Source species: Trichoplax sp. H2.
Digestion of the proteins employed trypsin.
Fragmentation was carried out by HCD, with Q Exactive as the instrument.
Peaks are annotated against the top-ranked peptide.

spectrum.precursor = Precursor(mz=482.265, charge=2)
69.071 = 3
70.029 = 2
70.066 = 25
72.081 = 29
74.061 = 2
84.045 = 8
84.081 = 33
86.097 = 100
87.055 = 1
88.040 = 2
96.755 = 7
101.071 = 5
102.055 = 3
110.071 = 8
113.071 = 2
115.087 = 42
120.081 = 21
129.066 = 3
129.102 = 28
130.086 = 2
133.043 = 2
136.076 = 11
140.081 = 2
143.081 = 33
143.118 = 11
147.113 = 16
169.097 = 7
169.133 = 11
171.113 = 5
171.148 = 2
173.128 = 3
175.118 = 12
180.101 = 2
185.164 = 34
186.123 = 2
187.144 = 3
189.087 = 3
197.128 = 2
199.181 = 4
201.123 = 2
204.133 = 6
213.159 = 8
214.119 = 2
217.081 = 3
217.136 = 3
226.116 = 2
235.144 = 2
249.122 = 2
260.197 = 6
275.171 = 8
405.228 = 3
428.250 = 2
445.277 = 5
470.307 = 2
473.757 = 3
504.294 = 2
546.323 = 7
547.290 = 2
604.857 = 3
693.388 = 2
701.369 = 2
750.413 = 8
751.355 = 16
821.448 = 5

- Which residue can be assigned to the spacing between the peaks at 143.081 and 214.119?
  The residue mass of alanine (A) is 71.037, which matches the gap of 71.038.

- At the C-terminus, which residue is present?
  Lysine (K)

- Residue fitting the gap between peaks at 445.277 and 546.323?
  The difference is 101.046, which corresponds to threonine (T), residue mass 101.048.

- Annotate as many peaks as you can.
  {"T immonium": 74.061, "K-NH3 immonium": 84.081, "L/I immonium": 86.097, "internal AG-CO": 101.071, "a2": 115.087, "F immonium": 120.081, "internal AG": 129.066, "y1-H2O": 129.102, "y1-NH3": 130.086, "b2": 143.081, "internal GL-CO": 143.118, "y1": 147.113, "internal GL": 171.113, "a3": 186.123, "y2": 204.133, "b3": 214.119, "internal FT": 249.122, "y3": 275.171, "y5-NH3": 428.250, "y5": 445.277, "parent-NH3++": 473.757, "y6": 546.323, "y7": 693.388, "y8": 750.413, "y9": 821.448}

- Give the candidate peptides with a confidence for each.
  AAAGFTGLAGK (very high)